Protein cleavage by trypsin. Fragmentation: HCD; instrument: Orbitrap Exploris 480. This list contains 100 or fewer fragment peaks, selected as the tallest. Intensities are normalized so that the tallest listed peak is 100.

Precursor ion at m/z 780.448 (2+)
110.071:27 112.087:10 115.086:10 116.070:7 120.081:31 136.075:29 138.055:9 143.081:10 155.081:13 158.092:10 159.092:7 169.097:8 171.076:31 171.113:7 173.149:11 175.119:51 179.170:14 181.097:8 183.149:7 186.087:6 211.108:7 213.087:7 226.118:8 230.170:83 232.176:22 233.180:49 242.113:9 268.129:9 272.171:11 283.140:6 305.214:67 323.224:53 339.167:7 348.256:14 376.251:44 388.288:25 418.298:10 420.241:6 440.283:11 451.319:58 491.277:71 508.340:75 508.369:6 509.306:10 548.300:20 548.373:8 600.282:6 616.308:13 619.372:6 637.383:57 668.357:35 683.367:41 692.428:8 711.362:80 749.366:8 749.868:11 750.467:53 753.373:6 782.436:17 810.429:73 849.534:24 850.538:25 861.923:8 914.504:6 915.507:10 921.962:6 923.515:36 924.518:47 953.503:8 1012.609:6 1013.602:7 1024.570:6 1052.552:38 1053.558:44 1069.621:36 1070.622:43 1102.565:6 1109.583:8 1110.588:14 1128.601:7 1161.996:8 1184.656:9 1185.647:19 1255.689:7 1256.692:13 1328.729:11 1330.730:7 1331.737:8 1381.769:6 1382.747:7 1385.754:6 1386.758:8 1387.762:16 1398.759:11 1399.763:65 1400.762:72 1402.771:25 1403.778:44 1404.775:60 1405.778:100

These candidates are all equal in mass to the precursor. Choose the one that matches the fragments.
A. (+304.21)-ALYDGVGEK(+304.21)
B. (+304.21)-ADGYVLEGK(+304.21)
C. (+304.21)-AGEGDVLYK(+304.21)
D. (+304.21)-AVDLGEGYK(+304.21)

B, i.e. (+304.21)-ADGYVLEGK(+304.21). b and y ions that find a matching peak: 6 for A, 15 for B, 4 for C and 4 for D.

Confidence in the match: secure, 99%
Peak annotations:
| m/z | ion |
|---|---|
| 451.319 | y1 |
| 508.340 | y2 |
| 637.383 | y3 |
| 750.467 | y4 |
| 849.534 | y5 |
| 1069.621 | y7 |
| 1184.656 | y8 |
| 376.251 | b1 |
| 491.277 | b2 |
| 548.300 | b3 |
| 711.362 | b4 |
| 810.429 | b5 |
| 923.515 | b6 |
| 1052.552 | b7 |
| 1109.583 | b8 |
| 619.372 | y3-H2O |
| 348.256 | a1 |
| 683.367 | a4 |
| 782.436 | a5 |
| 136.075 | Y immonium |
| 305.214 | tag ion |
| 850.538 | y5 13C |
| 1053.558 | b7 13C |
| 1070.622 | y7 13C |